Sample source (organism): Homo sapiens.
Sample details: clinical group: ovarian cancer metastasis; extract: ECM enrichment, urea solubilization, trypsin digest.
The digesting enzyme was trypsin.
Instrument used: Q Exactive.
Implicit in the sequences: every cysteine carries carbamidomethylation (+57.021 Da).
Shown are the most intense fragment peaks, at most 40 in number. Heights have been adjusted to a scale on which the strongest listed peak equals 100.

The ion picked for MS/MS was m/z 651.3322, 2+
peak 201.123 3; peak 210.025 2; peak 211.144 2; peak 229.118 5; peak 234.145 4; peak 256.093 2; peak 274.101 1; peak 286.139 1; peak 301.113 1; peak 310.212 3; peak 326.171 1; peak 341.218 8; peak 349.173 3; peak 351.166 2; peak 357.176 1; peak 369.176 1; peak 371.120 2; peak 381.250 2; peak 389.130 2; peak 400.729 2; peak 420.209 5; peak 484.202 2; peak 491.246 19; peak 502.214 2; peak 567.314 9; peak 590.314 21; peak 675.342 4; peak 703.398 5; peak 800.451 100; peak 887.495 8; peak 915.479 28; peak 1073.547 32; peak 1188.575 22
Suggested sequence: LN[Deamidated]GTDPIVAADSK
Est. probability: 99%
Lower-ranked matches: -
Molecular formula: C55H92N14O22
Monoisotopic mass: 1300.6511 Da
Mass error: -0.9 ppm
Share of listed intensity explained: 91%
Bonds covered: 11 of 12
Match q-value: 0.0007
Organism: Homo sapiens
Precursor neutral mass: 1300.650 Da
Fragment annotation:
peak 201.123 3 "a_2"; peak 210.025 2 "?"; peak 211.144 2 "internal PI"; peak 229.118 5 "b_2"; peak 234.145 4 "y_2"; peak 256.093 2 "internal N[Deamidated]GT-H2O"; peak 274.101 1 "internal N[Deamidated]GT"; peak 286.139 1 "b_3"; peak 301.113 1 "?"; peak 310.212 3 "internal PIV"; peak 326.171 1 "internal DPI"; peak 341.218 8 "?"; peak 349.173 3 "y_3"; peak 351.166 2 "?"; peak 357.176 1 "internal VAAD"; peak 369.176 1 "b_4-H2O"; peak 371.120 2 "?"; peak 381.250 2 "internal PIVA"; peak 389.130 2 "internal N[Deamidated]GTD"; peak 400.729 2 "y_8^2"; peak 420.209 5 "y_4"; peak 484.202 2 "b_5-H2O"; peak 491.246 19 "y_5"; peak 502.214 2 "b_5"; peak 567.314 9 "internal PIVAAD"; peak 590.314 21 "y_6"; peak 675.342 4 "?"; peak 703.398 5 "y_7"; peak 800.451 100 "y_8"; peak 887.495 8 "?"; peak 915.479 28 "y_9"; peak 1073.547 32 "y_11"; peak 1188.575 22 "y_12"